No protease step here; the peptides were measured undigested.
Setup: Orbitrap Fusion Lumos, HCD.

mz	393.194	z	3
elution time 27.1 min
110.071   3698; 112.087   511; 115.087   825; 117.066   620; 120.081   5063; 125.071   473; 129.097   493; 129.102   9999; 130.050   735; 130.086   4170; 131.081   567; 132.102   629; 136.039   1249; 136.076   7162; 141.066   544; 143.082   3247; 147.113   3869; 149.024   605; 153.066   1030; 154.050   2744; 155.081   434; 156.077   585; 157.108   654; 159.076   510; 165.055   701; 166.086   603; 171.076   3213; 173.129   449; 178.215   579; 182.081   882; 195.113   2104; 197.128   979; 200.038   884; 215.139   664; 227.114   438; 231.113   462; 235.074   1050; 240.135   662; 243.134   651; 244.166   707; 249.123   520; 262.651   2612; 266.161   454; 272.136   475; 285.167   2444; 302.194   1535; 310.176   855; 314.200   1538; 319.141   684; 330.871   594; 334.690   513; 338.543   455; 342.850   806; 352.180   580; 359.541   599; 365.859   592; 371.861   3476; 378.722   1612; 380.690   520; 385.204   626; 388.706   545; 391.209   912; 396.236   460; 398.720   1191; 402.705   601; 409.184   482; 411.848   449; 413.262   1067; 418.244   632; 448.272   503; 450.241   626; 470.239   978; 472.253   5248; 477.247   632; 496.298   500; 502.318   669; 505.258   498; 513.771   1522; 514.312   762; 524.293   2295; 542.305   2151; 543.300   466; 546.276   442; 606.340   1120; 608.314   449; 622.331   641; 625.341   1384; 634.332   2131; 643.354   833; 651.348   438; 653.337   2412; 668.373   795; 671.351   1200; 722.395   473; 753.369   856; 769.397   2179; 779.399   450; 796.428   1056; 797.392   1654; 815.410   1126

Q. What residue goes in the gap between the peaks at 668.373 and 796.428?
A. The two peaks differ by 128.055; this matches glutamine (Q), residue mass 128.059.

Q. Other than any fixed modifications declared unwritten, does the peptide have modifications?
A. Yes, the peptide is modified: oxidation on M2.

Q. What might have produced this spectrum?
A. SM[+15.9949]FQRTTYK
How sure: very strong, 99%

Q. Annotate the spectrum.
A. y1 = 147.113 | y2 = 310.176 | y5 = 668.373 | y5++ = 334.690 | y6 = 796.428 | y6++ = 398.720 | y7++ = 472.253 | b2 = 235.074 | y1-H2O = 129.102 | y1-NH3 = 130.086 | y5-NH3 = 651.348 | y6-NH3 = 779.399 | b2-CH4SO = 171.076 | precursor-CH4SO+++ = 371.861 | imm. R-NH3 = 112.087 | imm. F = 120.081 | imm. Y = 136.076

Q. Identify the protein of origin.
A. Eukaryotic translation initiation factor 3 subunit L (EIF3L, Q9Y262), residues 348 to 356.

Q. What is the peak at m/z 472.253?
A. What appears at m/z 472.253 is y7++, namely the last 7 residues (FQRTTYK), charge 2+.

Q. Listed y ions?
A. y1, y2, y5, y6 and y7.

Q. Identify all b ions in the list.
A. b2.